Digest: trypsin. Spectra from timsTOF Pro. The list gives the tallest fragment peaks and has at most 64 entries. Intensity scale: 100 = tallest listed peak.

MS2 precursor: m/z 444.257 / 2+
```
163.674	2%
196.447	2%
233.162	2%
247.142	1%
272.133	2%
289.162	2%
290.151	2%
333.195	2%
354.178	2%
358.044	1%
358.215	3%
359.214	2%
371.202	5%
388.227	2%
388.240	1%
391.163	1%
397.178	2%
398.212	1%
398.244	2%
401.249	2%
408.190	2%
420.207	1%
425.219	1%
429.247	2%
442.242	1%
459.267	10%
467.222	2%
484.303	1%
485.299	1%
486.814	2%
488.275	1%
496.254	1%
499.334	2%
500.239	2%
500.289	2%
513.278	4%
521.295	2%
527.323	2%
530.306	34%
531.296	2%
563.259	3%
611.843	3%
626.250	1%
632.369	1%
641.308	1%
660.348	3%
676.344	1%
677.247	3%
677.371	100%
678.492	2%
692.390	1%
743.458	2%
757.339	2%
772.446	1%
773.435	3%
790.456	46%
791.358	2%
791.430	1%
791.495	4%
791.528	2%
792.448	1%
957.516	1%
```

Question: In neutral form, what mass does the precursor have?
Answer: 886.499 Da. Working: subtract the proton mass 1.00728 from the m/z, then multiply by 2.

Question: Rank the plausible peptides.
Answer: {"PLFAAVNR": "high"}

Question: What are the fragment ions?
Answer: {"272.133": "y2-17", "289.162": "y2", "290.151": "int FAA", "358.215": "b3", "371.202": "y3-17", "388.227": "y3", "429.247": "b4", "442.242": "y4-17", "459.267": "y4", "500.289": "b5", "513.278": "y5-17", "530.306": "y5", "660.348": "y6-17", "677.371": "y6", "773.435": "y7-17", "790.456": "y7"}

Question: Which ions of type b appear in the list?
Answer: b3, b4 and b5.